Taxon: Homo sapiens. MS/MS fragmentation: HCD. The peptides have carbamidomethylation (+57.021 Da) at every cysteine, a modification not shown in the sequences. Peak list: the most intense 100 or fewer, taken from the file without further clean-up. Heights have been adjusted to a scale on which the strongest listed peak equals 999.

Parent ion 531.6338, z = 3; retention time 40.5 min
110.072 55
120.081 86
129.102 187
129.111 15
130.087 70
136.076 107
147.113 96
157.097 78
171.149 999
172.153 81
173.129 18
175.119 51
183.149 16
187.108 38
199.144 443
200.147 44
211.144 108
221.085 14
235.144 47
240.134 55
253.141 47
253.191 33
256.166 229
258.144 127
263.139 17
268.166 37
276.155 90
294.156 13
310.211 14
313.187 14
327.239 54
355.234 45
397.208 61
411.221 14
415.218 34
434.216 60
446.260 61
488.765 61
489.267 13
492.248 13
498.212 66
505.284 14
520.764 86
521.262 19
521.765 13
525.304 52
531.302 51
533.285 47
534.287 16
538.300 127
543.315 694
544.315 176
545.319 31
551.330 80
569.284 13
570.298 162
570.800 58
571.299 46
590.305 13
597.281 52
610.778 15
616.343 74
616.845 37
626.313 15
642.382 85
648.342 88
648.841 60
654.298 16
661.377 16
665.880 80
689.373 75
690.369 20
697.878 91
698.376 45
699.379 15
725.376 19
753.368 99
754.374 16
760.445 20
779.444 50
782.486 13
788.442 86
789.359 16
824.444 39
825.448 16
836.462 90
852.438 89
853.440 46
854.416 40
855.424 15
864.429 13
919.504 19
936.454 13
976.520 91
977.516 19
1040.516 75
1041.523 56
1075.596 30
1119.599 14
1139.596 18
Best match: VVVGVVGM(ox)GHVPGIEK, probability 99%
Chemical formula: C71H121N19O20S
Mass error: +2.5 ppm
Protein match: TraB domain-containing protein (TRABD, Q9H4I3)
Organism: Homo sapiens
Order not shown by the fragments: G13-I14
Fragment ions: 147.113: y1, 276.155: y2, 446.260: y4, 543.315: y5, 642.382: y6, 779.444: y7, 836.462: y8, 492.248: y9++, 1040.516: y10, 520.764: y10++, 1139.596: y11, 570.298: y11++, 648.342: y13++, 697.878: y14++, 199.144: b2, 355.234: b4, 129.102: y1-H2O, 130.087: y1-NH3, 258.144: y2-H2O, 525.304: y5-H2O, 919.504: y9-CH4SO, 976.520: y10-CH4SO, 488.765: y10-CH4SO++, 1075.596: y11-CH4SO, 538.300: y11-CH4SO++, 616.343: y13-CH4SO++, 665.880: y14-CH4SO++, 171.149: a2, 327.239: a4, 157.097: internal-VG, 256.166: internal-VVG, 268.166: internal-PGI, 294.156: internal-GHV, 313.187: internal-GVVG, 397.208: internal-PGIE, 110.072: immonium H, 172.153: a2 isotope, 200.147: b2 isotope, 489.267: y10-CH4SO++ isotope, 521.262: y10++ isotope, 521.765: y10++ 2nd isotope, 544.315: y5 isotope, 545.319: y5 2nd isotope, 570.800: y11++ isotope, 571.299: y11++ 2nd isotope, 616.845: y13-CH4SO++ isotope, 648.841: y13++ isotope, 698.376: y14++ isotope, 977.516: y10-CH4SO isotope, 1041.523: y10 isotope